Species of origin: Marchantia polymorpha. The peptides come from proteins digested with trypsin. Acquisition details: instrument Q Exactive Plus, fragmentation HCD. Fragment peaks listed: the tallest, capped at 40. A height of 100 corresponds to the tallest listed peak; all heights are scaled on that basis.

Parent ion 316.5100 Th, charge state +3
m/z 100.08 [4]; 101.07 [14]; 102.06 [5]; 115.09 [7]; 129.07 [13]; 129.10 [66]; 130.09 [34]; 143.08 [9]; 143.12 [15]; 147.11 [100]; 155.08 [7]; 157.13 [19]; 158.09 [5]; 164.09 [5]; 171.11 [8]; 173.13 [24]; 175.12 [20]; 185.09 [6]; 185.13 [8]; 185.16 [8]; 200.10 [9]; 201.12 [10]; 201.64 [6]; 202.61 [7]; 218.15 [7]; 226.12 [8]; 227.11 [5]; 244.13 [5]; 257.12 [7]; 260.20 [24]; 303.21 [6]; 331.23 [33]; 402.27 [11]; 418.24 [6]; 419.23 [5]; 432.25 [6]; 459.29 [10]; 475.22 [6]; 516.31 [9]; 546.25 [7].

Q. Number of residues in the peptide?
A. Peptide length = 10 residues.

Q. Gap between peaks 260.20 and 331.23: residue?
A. The distance between the peaks is 71.03, which fits the residue mass of alanine (A), 71.04.

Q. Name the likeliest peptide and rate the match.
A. DKSTGGAAIK
Estimated probability: 99%

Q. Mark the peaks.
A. [(101.07, "int. GA-CO"), (115.09, "int. AA-CO"), (129.07, "int. GA"), (129.10, "y1-H2O"), (130.09, "y1-NH3"), (143.08, "int. AA"), (147.11, "y1"), (157.13, "int. AI-CO"), (185.13, "int. AI"), (200.10, "int. GAA"), (201.64, "y4++"), (226.12, "b2-H2O"), (244.13, "b2"), (257.12, "int. GGAA"), (260.20, "y2"), (331.23, "y3"), (402.27, "y4"), (459.29, "y5"), (516.31, "y6"), (546.25, "b6")]